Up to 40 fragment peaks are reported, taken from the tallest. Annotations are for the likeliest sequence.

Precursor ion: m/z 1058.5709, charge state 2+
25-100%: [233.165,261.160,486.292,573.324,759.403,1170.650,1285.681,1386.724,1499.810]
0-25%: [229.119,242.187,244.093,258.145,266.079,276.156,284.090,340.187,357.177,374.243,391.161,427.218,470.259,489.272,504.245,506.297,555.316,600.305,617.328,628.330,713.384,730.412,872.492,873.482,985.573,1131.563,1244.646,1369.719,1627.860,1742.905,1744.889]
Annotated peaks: 1386.724: y12+; 486.292: y4+; 573.324: y5+; 261.160: b2+; 759.403: y6+; 233.165: a2+; 1499.810: y13+; 1170.650: y10+; 1285.681: y11+; 357.177: int. IDQ; 1742.905: y15+; 872.492: y7+; 985.573: y8+; 617.328: b5+; 730.412: b6+; 244.093: int. DQ; 276.156: y2+; 489.272: b4+; 374.243: b3+; 1627.860: y14+; 1244.646: b11+; 258.145: y2-H2O+; 600.305: b5-NH3+; 470.259: int. LIDQ; 1131.563: b10+; 340.187: int. PLE; 555.316: y5-H2O+; 427.218: int. SPLE; 229.119: int. ID; 713.384: b6-NH3+
Best candidate: FLIDQITDGQLLWSPLEK
Estimated probability: 99%
PTMs: none | Molecular formula: C99H154N22O29 | Theoretical neutral mass: 2115.1252 Da | Precursor mass error: +1.0 ppm | Explained intensity: 90% | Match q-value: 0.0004 | Protein: All-trans-retinol 13,14-reductase (NEMVEDRAFT_v1g183264, A7RY06) | Protein's organism: Nematostella vectensis | Order not shown by the fragments: F1-L2, G9-Q10, P15-L16, E17-K18

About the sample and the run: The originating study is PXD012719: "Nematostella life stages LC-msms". Origin (species): Nematostella vectensis. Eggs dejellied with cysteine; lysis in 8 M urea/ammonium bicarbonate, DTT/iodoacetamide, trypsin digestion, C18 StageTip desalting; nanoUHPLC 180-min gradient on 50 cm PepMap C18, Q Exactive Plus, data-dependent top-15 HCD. Digestion enzyme: trypsin. Peaks come from MaxQuant's processed lists, in which most multiply charged fragments are given as 1+.